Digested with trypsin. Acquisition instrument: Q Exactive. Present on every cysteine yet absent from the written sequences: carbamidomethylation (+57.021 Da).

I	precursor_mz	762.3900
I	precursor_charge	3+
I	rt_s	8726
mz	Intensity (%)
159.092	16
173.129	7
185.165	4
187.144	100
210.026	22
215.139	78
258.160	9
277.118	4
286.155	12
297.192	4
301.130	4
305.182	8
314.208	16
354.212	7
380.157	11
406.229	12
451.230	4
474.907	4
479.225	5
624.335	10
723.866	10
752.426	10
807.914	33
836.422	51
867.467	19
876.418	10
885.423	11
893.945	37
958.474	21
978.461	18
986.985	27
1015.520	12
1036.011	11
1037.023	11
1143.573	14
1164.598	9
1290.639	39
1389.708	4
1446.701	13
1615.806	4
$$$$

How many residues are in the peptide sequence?
A total of 21 residues.

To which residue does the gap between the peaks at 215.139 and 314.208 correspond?
Difference 99.069, in line with valine (V) (residue mass 99.068).

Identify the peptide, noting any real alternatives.
TIVWNGPAGVFEFDKFATGTK (very high, 99%)

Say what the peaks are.
159.092 -> W immonium; 187.144 -> a2; 215.139 -> b2; 258.160 -> internal-VW-CO; 277.118 -> internal-FE; 286.155 -> internal-VW; 301.130 -> internal-WN; 305.182 -> y3; 314.208 -> b3; 406.229 -> y4; 624.335 -> y6; 723.866 -> y13++; 752.426 -> y7; 807.914 -> y15++; 836.422 -> y16++; 867.467 -> y8; 1036.011 -> y19++; 1143.573 -> y10; 1290.639 -> y11; 1389.708 -> y12